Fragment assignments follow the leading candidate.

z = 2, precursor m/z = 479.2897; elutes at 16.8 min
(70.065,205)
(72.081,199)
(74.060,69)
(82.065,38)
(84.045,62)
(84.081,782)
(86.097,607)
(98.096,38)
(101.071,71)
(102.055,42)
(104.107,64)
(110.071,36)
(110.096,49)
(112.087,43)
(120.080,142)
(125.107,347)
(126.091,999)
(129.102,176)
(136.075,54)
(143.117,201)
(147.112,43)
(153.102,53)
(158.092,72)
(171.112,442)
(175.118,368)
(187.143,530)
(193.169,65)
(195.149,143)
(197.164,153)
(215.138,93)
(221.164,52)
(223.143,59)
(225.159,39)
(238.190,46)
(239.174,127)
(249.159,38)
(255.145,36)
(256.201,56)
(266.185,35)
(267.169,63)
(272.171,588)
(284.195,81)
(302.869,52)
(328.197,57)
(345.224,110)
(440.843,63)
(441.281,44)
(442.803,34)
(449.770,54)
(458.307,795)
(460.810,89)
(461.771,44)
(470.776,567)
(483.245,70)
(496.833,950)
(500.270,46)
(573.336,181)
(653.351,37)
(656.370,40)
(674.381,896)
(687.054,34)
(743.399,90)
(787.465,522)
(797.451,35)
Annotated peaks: 175.118 y1; 345.224 y3; 458.307 y4; 573.336 y5; 674.381 y6; 787.465 y7; 171.112 b1; 284.195 b2; 500.270 b4; 158.092 y1-NH3; 328.197 y3-NH3; 441.281 y4-NH3; 656.370 y6-H2O; 266.185 b2-H2O; 267.169 b2-NH3; 483.245 b4-NH3; 653.351 b6-NH3; 143.117 a1; 256.201 a2; 470.776 parent-NH3^2; 187.143 int(LT-CO); 215.138 int(LT); 74.060 imm T; 84.081 imm K-NH3; 86.097 imm L/I; 112.087 imm R-NH3
Candidates:
#1 (+42.01)-KLTDIGIR 0.90
Modifications: acetylation on the N-terminus
Calculated mass: 956.5655 Da
Mass error: -0.7 ppm
Matched intensity: 56%
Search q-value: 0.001
Protein: Long-chain specific acyl-CoA dehydrogenase, mitochondrial (Acadl, A0A0R4J083)
Taxon: Mus musculus
Observed mass: 956.565 Da
Order not fixed by the main ion series: G6-I7

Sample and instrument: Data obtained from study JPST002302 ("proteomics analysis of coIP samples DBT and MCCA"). Biological source: Mus musculus. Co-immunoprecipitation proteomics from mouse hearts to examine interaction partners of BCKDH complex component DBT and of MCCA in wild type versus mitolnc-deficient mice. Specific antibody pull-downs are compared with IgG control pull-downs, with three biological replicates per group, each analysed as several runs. For digestion, trypsin was used. Instrument and fragmentation method: Q Exactive, HCD.